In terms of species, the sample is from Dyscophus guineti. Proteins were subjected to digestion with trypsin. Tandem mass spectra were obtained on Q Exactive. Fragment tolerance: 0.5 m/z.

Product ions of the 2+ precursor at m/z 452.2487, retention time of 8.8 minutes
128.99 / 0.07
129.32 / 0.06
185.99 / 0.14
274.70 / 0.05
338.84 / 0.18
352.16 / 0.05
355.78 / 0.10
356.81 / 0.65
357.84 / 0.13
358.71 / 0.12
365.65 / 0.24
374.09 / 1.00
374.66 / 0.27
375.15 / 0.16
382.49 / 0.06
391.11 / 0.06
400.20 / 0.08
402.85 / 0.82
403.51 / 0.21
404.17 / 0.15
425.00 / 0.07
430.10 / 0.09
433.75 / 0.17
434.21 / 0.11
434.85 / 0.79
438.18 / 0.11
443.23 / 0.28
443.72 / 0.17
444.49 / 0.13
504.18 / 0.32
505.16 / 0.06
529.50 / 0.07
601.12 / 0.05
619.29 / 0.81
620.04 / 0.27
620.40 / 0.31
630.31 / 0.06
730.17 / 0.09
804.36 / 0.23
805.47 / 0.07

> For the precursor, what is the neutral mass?
The m/z less the proton mass (1.00728), all multiplied by 2, is 902.483 Da.

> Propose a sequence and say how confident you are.
1. VGKDETVR (prob. 0.99)

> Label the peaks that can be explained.
a2	128.99
y6^2+	374.09
b4	400.20
y7^2+	402.85
precursor-H2O^2+	443.23
y4	504.18
y4 M+1	505.16
y5-H2O	601.12
y5	619.29
b6	630.31
y7	804.36
y7 M+1	805.47

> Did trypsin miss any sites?
1, namely after K3.

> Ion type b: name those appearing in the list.
b4 and b6.